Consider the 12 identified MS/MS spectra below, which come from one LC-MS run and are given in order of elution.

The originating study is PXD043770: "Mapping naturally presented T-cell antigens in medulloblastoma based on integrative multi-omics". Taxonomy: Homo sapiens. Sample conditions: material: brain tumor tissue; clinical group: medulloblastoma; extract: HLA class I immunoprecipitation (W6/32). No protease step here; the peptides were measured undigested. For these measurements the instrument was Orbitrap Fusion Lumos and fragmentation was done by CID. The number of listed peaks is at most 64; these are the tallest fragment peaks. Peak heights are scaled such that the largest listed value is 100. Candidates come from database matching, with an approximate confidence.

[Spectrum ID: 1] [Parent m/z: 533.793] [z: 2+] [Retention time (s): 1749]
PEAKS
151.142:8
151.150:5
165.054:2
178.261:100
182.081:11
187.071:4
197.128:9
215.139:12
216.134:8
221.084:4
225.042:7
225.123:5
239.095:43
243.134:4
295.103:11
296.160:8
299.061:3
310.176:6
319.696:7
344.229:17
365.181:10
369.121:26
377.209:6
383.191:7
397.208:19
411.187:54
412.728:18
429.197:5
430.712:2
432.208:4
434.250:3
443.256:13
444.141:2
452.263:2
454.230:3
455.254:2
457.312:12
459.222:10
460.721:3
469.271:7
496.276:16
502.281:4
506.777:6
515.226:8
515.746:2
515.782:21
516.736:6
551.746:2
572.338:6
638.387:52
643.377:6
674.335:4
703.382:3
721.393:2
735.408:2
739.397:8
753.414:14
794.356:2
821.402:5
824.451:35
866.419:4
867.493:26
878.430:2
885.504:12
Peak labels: y1+ 182.081, internal AD 187.071, a2+ 215.139, internal KS 216.134, b2-H2O+ 225.123, b2+ 243.134, b3-H2O+ 296.160, y2+ 310.176, y5++ 319.696, internal KSK 344.229, y6++ 377.209, y3+ 397.208, b4-H2O+ 411.187, y7++ 412.728, b4+ 429.197, b8-H2O++ 434.250, b8++ 443.256, internal IKSK 457.312, y8++ 469.271, y5+ 638.387, y6-H2O+ 735.408, b7-H2O+ 739.397, y6+ 753.414, y7+ 824.451, b8-H2O+ 867.493, b8+ 885.504
Interpretation: EIADIKSKY
How sure: 99%
PTMs: none | Molecular formula: C48H79N11O16

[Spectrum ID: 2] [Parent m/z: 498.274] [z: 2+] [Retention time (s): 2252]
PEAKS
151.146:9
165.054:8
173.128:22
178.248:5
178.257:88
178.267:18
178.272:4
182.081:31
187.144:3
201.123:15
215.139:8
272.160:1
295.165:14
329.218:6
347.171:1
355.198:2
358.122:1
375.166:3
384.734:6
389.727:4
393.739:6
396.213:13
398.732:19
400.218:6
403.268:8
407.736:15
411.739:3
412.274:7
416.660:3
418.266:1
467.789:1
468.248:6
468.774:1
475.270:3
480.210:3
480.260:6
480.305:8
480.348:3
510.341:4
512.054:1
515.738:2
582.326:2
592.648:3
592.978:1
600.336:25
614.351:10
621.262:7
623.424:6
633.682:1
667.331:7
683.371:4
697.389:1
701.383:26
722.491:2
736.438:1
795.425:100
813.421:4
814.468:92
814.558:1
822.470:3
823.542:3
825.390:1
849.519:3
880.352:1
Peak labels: a2+ 173.128, y1+ 182.081, internal TL-CO 187.144, b2+ 201.123, internal TL 215.139, y2+ 295.165, b3+ 329.218, y3+ 396.213, b8-H2O++ 398.732, internal VKDG 400.218, b8++ 407.736, b6-H2O+ 582.326, b6+ 600.336, y6+ 667.331, b7-H2O+ 683.371, b7+ 701.383, y7+ 795.425, b8+ 814.468
Interpretation: TVKDGVTLY
How sure: 99%
PTMs: none | Molecular formula: C45H74N10O15

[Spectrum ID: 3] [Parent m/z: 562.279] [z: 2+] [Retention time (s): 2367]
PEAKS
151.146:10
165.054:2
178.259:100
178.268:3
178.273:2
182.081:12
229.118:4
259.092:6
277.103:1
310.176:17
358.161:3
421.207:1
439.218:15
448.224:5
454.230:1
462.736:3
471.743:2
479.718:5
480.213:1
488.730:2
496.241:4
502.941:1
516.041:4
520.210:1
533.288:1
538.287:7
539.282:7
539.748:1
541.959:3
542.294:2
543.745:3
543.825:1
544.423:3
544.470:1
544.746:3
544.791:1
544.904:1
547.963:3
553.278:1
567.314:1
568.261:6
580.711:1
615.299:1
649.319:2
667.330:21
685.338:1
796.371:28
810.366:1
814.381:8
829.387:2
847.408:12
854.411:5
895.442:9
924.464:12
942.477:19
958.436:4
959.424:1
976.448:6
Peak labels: y1+ 182.081, b2+ 229.118, internal EE 259.092, y2+ 310.176, internal VEE 358.161, y3-H2O+ 421.207, y3+ 439.218, y7++ 448.224, b8-H2O++ 462.736, b8++ 471.743, y4+ 538.287, p-H2O++ 553.278, b5-H2O+ 568.261, y5-H2O+ 649.319, y5+ 667.330, b6+ 685.338, y6+ 796.371, b7+ 814.381, y7+ 895.442, b8-H2O+ 924.464, b8+ 942.477
Interpretation: EVVEEVEKY
How sure: 99%
PTMs: none | Molecular formula: C50H78N10O19

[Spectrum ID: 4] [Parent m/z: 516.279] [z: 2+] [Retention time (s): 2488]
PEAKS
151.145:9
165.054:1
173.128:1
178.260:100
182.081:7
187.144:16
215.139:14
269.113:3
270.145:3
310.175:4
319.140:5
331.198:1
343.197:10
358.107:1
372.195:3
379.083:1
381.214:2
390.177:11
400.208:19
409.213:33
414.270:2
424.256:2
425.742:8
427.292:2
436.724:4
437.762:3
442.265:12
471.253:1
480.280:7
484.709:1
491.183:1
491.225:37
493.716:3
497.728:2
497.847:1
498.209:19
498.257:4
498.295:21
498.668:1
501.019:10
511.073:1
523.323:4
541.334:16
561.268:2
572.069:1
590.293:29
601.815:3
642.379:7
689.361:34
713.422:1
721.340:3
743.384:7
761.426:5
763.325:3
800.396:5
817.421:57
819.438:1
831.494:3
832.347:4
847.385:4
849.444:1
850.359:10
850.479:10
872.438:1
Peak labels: y1+ 182.081, a2+ 187.144, b2+ 215.139, y2+ 319.140, b3+ 343.197, y3+ 390.177, y7-H2O++ 400.208, y7++ 409.213, a4+ 414.270, b4-H2O+ 424.256, b8++ 425.742, b4+ 442.265, y4+ 491.225, b5-H2O+ 523.323, b5+ 541.334, y5+ 590.293, b6+ 642.379, y6+ 689.361, b7+ 713.422, y7-NH3+ 800.396, y7+ 817.421, b8+ 850.479
Interpretation: TLQVVTAHY
How sure: 99%
PTMs: none | Molecular formula: C47H74N12O14

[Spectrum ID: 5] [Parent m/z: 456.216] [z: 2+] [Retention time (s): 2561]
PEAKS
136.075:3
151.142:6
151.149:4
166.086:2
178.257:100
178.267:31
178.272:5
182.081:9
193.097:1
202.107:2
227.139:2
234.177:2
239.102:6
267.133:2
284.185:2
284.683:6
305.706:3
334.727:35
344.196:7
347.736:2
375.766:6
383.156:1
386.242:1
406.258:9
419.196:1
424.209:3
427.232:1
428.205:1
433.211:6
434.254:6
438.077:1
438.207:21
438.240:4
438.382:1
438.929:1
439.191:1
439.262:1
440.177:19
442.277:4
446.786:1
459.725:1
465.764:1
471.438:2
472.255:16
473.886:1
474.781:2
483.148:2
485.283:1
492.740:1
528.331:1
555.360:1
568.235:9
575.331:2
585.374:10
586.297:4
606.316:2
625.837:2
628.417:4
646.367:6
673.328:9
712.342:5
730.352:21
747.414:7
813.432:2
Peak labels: immonium Y 136.075, y1+ 182.081, y2+ 239.102, b3+ 344.196, y4+ 383.156, y5+ 440.177, b4+ 472.255, y6+ 568.235, b6+ 586.297, b7+ 673.328, b8-H2O+ 712.342, b8+ 730.352
Interpretation: FPVQGGSGY
How sure: 99%
PTMs: none | Molecular formula: C42H58N10O13

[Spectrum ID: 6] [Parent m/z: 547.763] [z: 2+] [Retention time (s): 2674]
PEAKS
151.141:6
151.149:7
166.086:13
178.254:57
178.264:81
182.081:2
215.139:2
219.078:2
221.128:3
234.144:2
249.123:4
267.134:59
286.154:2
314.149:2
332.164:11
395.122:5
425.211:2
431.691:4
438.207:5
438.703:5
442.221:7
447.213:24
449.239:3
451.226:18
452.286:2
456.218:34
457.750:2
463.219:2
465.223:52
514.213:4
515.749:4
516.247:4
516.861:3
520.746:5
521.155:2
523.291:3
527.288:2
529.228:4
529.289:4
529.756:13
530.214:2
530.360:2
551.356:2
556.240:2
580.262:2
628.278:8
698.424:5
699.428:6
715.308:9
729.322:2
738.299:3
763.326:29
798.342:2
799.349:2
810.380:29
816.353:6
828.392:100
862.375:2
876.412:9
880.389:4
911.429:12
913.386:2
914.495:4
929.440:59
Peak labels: y1+ 166.086, b2+ 215.139, y2-H2O+ 249.123, y2+ 267.134, y7-H2O++ 431.691, y4-H2O+ 449.239, b8-H2O++ 456.218, b8++ 465.223, b5+ 628.278, b6+ 715.308, b7-H2O+ 810.380, b7+ 828.392, y7-H2O+ 862.375, y7+ 880.389, b8-H2O+ 911.429, b8+ 929.440
Interpretation: TLHM[Oxidation]ESITF
How sure: 99%
PTMs: oxidation on M4 | Molecular formula: C48H75N11O16S

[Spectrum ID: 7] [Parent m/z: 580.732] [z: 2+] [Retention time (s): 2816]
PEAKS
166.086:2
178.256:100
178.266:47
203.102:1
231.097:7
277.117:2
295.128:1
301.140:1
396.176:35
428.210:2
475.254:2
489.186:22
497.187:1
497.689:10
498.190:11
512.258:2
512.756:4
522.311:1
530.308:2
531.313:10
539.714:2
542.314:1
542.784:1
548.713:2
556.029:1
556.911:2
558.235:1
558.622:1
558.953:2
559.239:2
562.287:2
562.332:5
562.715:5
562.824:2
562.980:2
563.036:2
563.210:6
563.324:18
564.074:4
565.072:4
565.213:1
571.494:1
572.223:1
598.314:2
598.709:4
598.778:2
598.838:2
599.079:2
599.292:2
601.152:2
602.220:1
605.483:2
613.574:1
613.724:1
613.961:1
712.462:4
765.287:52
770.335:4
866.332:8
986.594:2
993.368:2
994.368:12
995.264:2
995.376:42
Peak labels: y1+ 166.086, y2-H2O+ 277.117, y2+ 295.128, y3+ 396.176, y4+ 559.239, p-NH3++ 572.223, b5+ 602.220, b6+ 765.287, y6+ 770.335, b7+ 866.332, b8+ 995.376
Interpretation: EM[Oxidation]NPNYTEF
How sure: 98%
PTMs: oxidation on M2 | Molecular formula: C50H69N11O19S

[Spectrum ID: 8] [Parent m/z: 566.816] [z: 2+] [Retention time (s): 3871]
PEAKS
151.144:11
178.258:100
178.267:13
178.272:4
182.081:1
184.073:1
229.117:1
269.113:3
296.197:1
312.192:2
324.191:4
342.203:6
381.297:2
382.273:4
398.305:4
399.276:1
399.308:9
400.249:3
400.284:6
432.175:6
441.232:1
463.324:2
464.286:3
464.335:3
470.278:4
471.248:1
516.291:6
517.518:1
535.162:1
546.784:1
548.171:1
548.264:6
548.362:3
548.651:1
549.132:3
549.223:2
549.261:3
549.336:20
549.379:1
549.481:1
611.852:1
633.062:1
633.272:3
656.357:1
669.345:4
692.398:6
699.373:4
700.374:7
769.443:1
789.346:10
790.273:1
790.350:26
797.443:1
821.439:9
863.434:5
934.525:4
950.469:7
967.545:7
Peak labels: b3+ 312.192, b4+ 441.232, y4+ 464.286, y9++ 516.291, b6+ 669.345, y6+ 692.398, a7+ 769.443, b7+ 797.443, y7+ 821.439, y8+ 934.525, b9+ 967.545
Interpretation: TPIEEVKGLF
How sure: 90%
PTMs: none | Molecular formula: C53H85N11O16
Probably co-isolated: EVIPPYYSY (2+, m/z 565.77): y1+ 182.081, b2+ 229.117, y2+ 269.113, b3+ 342.203, y3+ 432.175, b6+ 699.373, y6+ 789.346

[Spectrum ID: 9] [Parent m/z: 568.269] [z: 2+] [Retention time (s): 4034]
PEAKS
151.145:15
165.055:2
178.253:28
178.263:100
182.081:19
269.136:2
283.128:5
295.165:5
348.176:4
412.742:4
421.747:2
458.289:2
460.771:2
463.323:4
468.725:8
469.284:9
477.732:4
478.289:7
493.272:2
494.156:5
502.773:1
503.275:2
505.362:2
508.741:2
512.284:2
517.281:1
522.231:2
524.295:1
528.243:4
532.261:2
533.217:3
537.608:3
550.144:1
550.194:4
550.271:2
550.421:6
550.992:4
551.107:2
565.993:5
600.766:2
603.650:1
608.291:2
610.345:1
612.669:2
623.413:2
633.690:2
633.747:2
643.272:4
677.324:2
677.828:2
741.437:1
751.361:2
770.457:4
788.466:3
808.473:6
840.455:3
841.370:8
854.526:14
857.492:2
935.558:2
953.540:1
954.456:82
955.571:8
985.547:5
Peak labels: y1+ 182.081, y2+ 295.165, b5+ 528.243, y5+ 608.291, b6+ 643.272, b8+ 841.370, b9+ 954.456
Interpretation: APFPDDPTLY
How sure: 90%
PTMs: none | Molecular formula: C54H74N10O17

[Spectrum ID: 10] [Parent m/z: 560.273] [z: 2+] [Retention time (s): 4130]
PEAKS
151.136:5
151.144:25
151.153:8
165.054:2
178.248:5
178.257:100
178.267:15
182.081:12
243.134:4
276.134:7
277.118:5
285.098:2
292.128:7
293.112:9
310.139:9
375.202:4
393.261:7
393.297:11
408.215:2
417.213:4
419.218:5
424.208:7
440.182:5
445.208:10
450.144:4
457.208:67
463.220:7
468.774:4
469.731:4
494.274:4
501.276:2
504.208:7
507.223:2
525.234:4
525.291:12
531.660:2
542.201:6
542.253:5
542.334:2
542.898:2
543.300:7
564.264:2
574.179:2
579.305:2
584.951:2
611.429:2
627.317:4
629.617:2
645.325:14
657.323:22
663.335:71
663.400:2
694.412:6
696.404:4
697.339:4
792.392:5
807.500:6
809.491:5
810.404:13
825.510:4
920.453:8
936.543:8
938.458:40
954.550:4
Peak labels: y1+ 182.081, internal FQ 276.134, y2-H2O+ 292.128, y2-NH3+ 293.112, y2+ 310.139, internal VFQ 375.202, y3-NH3+ 440.182, b4-H2O+ 445.208, y3+ 457.208, b4+ 463.220, b5+ 564.264, b6-H2O+ 645.325, y5+ 657.323, b6+ 663.335, b7-H2O+ 792.392, b7+ 810.404, b8-H2O+ 920.453, b8+ 938.458
Interpretation: EVAYTVFQY
How sure: 99%
PTMs: none | Molecular formula: C54H74N10O16

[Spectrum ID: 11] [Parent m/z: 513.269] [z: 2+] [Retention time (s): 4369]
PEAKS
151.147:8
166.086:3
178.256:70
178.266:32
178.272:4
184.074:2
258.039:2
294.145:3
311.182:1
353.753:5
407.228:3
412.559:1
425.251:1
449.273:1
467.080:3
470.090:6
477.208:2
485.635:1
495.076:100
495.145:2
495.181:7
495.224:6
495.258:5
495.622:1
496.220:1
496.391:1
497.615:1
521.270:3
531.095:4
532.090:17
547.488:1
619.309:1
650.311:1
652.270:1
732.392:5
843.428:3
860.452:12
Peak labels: y1+ 166.086, y3+ 294.145, y4+ 407.228, y5+ 521.270, b5+ 619.309, y6+ 650.311, b6+ 732.392, b8-NH3+ 843.428, b8+ 860.452
Interpretation: YLVENIGAF
How sure: 90%
PTMs: none | Molecular formula: C49H72N10O14

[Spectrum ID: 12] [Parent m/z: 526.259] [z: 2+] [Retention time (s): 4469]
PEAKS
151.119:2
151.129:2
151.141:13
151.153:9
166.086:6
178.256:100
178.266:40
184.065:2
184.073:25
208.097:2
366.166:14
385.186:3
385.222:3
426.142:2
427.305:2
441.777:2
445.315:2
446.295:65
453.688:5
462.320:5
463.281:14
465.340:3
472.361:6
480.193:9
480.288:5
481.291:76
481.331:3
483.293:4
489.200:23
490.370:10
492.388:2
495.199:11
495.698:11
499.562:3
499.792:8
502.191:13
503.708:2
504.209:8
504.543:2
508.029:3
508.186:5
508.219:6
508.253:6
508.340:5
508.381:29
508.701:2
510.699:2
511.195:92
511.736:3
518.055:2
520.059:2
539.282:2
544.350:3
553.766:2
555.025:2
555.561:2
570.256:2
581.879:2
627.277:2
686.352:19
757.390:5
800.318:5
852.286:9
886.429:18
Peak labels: y1+ 166.086, y3+ 366.166, b5+ 539.282, y5+ 627.277, b6+ 686.352, b7+ 757.390, b8+ 886.429
Interpretation: EVPVNFAEF
How sure: 90%
PTMs: none | Molecular formula: C50H70N10O15